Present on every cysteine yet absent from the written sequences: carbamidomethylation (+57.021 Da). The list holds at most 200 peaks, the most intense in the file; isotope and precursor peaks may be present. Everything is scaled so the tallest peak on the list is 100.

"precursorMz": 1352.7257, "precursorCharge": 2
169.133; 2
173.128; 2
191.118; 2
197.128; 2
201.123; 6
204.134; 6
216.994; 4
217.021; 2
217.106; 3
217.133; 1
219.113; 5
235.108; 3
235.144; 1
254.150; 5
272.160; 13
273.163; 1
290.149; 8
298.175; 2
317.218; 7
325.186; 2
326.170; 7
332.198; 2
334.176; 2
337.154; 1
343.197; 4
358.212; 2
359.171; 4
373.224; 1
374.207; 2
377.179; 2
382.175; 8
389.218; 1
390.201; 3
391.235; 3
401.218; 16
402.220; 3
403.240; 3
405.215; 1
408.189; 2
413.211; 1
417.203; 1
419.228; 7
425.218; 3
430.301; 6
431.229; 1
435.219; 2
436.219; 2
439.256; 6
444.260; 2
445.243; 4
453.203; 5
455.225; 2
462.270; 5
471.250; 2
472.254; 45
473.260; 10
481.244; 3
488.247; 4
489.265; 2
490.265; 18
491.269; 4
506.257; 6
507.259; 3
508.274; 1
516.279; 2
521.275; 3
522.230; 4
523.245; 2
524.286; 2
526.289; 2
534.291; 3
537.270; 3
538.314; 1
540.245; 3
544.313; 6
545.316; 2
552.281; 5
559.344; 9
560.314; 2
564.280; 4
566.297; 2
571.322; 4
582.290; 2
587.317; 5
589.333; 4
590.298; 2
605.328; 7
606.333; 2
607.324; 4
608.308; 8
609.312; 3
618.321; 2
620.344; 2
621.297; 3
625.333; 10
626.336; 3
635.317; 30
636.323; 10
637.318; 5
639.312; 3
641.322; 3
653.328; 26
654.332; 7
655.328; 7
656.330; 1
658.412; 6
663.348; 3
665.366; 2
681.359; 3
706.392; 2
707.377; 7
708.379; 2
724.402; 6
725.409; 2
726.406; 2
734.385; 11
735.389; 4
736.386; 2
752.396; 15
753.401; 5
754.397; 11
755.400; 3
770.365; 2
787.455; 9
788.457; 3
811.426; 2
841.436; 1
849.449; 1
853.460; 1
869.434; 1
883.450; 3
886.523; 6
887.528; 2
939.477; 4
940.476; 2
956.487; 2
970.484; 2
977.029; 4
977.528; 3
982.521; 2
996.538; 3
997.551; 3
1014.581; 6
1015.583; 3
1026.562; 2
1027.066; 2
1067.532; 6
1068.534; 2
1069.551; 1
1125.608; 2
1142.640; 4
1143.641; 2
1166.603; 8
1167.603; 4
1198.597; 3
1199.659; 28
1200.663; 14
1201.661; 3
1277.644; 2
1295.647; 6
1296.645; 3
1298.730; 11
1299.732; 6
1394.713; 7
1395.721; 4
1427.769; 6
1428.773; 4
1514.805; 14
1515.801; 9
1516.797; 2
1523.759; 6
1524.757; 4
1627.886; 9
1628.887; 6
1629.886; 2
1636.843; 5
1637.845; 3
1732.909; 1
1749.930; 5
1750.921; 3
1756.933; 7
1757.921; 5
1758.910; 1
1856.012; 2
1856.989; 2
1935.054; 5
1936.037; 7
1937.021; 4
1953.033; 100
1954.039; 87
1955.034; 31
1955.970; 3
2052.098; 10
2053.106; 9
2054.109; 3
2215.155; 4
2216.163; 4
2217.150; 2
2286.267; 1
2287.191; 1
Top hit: SLAFAYVPVELSEVGQQVEVELLGK
Certainty: secure, 99%
Not ruled out: none close
PTMs: none | Theoretical neutral mass: 2703.4371 Da | Precursor mass error: -0.1 ppm | Intensity explained: 49% | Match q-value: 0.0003 | Protein: Dimethylglycine dehydrogenase, mitochondrial (Dmgdh, Q63342) | Protein's organism: Rattus norvegicus | Precursor neutral mass: 2703.437 Da | Order not shown by the fragments: S1-L2, G24-K25
Ion assignments: 204.134 -> y2, 317.218 -> y3, 430.301 -> y4, 559.344 -> y5, 658.412 -> y6, 787.455 -> y7, 886.523 -> y8, 1014.581 -> y9, 1142.640 -> y10, 1199.659 -> y11, 1298.730 -> y12, 1427.769 -> y13, 1514.805 -> y14, 1627.886 -> y15, 1756.933 -> y16, 1856.012 -> y17, 977.029 -> y18 2+, 1026.562 -> y19 2+, 201.123 -> b2, 272.160 -> b3, 419.228 -> b4, 490.265 -> b5, 653.328 -> b6, 752.396 -> b7, 849.449 -> b8, 1125.608 -> y10-NH3, 1935.054 -> y18-H2O, 1936.037 -> y18-NH3, 254.150 -> b3-H2O, 401.218 -> b4-H2O, 472.254 -> b5-H2O, 635.317 -> b6-H2O, 734.385 -> b7-H2O, 173.128 -> a2, 391.235 -> a4, 462.270 -> a5, 625.333 -> a6, 724.402 -> a7, 169.133 -> int VP-CO, 191.118 -> int AF-CO, 197.128 -> int VP, 219.113 -> int AF, 235.108 -> int AY, 290.149 -> int AFA, 326.170 -> int PVE, 332.198 -> int LAF, 334.176 -> int AYV, 382.175 -> int FAY, 413.211 -> int VGQQ, 431.229 -> int AYVP, 439.256 -> int PVEL, 481.244 -> int FAYV, 526.289 -> int PVELS, 655.328 -> int PVELSE, 273.163 -> b3 isotope, 402.220 -> b4-H2O isotope, 473.260 -> b5-H2O isotope, 491.269 -> b5 isotope, 626.336 -> a6 isotope, 636.323 -> b6-H2O isotope, 654.332 -> b6 isotope, 656.330 -> int PVELSE isotope, 725.409 -> a7 isotope, 726.406 -> a7 2nd isotope, 735.389 -> b7-H2O isotope, 736.386 -> b7-H2O 2nd isotope, 753.401 -> b7 isotope, 788.457 -> y7 isotope, 887.528 -> y8 isotope, 977.528 -> y18 2+ isotope, 1015.583 -> y9 isotope, 1027.066 -> y19 2+ isotope, 1143.641 -> y10 isotope, 1200.663 -> y11 isotope, 1201.661 -> y11 2nd isotope, 1299.732 -> y12 isotope, 1428.773 -> y13 isotope, 1515.801 -> y14 isotope, 1516.797 -> y14 2nd isotope, 1628.887 -> y15 isotope, 1629.886 -> y15 2nd isotope

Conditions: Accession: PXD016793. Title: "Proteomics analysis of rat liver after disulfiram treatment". Sample source (organism): Rattus norvegicus. Experimental condition: strain: Sprague-Dawley; material: liver; treatment: disulfiram; dose: 100 mg/kg body weight; medium: standard diet; time: 12 weeks. The sample was digested using trypsin. MS instrument: Q Exactive | fragmentation: HCD.